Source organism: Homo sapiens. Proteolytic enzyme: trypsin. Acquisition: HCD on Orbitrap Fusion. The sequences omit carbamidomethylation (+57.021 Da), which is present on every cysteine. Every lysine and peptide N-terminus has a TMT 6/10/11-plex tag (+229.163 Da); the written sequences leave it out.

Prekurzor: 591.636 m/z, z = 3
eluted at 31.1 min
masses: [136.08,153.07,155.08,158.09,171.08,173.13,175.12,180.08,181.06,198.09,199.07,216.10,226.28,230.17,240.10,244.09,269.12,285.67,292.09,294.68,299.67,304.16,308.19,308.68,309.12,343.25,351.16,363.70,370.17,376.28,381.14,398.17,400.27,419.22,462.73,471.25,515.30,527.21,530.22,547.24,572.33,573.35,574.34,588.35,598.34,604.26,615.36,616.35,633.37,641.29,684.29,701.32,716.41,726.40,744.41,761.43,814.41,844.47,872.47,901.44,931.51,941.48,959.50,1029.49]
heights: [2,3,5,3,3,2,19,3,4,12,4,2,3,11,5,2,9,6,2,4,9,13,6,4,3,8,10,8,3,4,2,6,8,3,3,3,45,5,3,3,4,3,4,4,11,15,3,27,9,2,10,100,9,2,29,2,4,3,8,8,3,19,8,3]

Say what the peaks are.
175.12  y1 +R
304.16  y2 +E
547.24  y4 +NE
604.26  y5 +G
701.32  y6 +P
351.16  y6++
814.41  y7 +I
901.44  y8 +S
1029.49  y9 +Q
343.25  b1 +L
400.27  b2 +G
515.30  b3 +D
616.35  b4 +T
744.41  b5 +Q
872.47  b6 +Q
959.50  b7 +S
158.09  y1-NH3
530.22  y4-NH3
684.29  y6-NH3
598.34  b4-H2O
726.40  b5-H2O
941.48  b7-H2O
588.35  a4
716.41  a5
844.47  a6
931.51  a7
155.08  int(PG)
198.09  int(QS-H2O)
216.10  int(QS)
244.09  int(NE)
269.12  int(PGN)
398.17  int(PGNE)
527.21  int(PGNEE)
230.17  whole tag

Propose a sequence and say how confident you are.
LGDTQQSIPGNEER, 99%

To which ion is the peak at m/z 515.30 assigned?
What appears at m/z 515.30 is b3, namely the first 3 residues (LGD), charge 1+.